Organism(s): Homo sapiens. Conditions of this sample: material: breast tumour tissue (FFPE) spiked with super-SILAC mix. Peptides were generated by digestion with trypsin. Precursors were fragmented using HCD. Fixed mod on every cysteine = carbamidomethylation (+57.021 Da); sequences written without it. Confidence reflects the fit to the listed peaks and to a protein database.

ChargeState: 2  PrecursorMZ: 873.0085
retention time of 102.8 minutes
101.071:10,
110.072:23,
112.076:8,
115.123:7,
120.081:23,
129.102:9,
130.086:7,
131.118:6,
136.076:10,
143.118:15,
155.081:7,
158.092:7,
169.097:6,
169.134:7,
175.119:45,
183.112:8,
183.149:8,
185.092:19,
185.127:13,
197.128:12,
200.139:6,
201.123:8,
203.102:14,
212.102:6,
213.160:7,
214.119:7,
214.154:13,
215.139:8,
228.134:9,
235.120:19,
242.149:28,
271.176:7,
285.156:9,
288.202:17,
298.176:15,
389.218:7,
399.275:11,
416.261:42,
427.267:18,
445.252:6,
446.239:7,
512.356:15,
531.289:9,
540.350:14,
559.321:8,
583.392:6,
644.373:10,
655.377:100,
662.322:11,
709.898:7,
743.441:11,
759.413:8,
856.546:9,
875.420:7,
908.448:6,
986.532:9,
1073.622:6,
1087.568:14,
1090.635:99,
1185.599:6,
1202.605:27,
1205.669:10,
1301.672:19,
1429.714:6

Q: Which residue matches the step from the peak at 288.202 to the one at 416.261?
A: A residue mass of 128.059, that of glutamine (Q), matches the observed gap of 128.059.

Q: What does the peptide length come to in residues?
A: It contains 15 residues.

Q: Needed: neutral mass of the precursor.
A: 1744.002 Da, from (m/z − 1.00728) × 2.

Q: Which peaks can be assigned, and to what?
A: {"175.119": "y1", "288.202": "y2", "416.261": "y3", "531.289": "y4", "644.373": "y5", "743.441": "y6", "1090.635": "y9", "1205.669": "y10", "242.149": "b2", "427.267": "b4", "540.350": "b5", "655.377": "b6", "445.252": "b8++", "158.092": "y1-NH3", "143.118": "a1", "214.154": "a2", "271.176": "a3", "512.356": "a5", "213.160": "int. LV", "235.120": "int. PH", "101.071": "imm(Q)", "110.072": "imm(H)"}

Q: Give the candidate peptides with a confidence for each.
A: (+42.01)-KAGKLDPHLVLDQLR
Certainty: 0.95

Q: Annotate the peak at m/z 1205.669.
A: m/z: 1205.669 | Ion: y10 | Description: the last 10 residues (DPHLVLDQLR), charge 1+

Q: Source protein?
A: Myosin-9 (MYH9, P35579), residues 679 to 693.

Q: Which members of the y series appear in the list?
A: y1, y2, y3, y4, y5, y6, y9 and y10.